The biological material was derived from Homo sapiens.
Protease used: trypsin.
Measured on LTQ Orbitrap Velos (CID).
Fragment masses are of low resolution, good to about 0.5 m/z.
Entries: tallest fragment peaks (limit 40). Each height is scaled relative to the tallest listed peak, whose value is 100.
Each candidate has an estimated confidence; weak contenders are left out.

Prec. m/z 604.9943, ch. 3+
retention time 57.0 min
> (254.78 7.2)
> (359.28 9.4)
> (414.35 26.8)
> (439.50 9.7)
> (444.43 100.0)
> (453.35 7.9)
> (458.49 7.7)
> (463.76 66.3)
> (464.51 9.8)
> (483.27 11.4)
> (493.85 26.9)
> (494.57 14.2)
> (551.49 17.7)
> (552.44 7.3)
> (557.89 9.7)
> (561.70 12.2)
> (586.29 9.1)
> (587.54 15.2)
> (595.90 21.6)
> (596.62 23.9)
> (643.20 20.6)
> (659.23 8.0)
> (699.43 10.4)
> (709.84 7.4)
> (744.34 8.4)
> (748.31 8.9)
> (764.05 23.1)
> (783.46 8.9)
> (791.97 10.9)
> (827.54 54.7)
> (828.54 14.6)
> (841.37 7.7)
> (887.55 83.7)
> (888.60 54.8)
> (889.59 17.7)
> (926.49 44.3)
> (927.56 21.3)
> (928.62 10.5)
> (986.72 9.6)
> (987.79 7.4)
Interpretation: HSLTPYQVPFNAVALR
Est. probability: 0.90
Mods: none
Share of listed intensity explained: 68%
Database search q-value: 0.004
Protein: Polynucleotide 5'-hydroxyl-kinase NOL9 (NOL9, Q5SY16)
Residues: 543-558
Taxon: Homo sapiens
Neutral mass: 1811.961 Da
Labelled peaks: [(444.43, "y8^2"), (887.55, "y8"), (463.76, "b8^2"), (888.60, "y8 iso1"), (827.54, "b7"), (926.49, "b8"), (493.85, "y9^2"), (414.35, "b7^2"), (927.56, "b8 iso1"), (643.20, "b11^2 or y6"), (828.54, "b7 iso1"), (699.43, "b6"), (557.89, "y10^2"), (986.72, "y9"), (359.28, "y3"), (586.29, "b10^2"), (458.49, "y4"), (987.79, "y9 iso1")]